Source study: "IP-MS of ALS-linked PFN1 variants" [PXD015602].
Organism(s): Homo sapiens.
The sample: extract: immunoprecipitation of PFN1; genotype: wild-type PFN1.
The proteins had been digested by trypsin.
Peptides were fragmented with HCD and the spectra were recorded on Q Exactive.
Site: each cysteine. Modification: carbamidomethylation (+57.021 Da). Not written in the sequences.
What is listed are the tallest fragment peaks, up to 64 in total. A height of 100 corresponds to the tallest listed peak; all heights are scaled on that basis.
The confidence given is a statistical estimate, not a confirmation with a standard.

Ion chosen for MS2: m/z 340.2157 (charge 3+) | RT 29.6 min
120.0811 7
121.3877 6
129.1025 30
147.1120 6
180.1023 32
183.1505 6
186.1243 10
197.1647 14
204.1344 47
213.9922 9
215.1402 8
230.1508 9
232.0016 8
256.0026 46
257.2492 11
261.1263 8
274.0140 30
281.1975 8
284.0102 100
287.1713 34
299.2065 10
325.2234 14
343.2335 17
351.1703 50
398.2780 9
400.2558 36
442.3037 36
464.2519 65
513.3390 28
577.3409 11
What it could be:
  KTLVLLM[Oxidation]GK (99%)
PTMs: oxidation on M7
Chemical formula: C46H87N11O12S
Precursor error: -0.4 ppm
Matched intensity: 56%
Species: Homo sapiens
Precursor neutral mass: 1017.625 Da
Peak labels: 464.2519 is y4 | 351.1703 is y3 | 204.1344 is y2 | 400.2558 is y4-CH4SO | 442.3037 is b4 | 287.1713 is y3-CH4SO | 129.1025 is y1-H2O | 513.3390 is y5-CH4SO | 343.2335 is b3 | 325.2234 is b3-H2O | 577.3409 is y5 | 186.1243 is y2-H2O | 230.1508 is b2 | 147.1120 is y1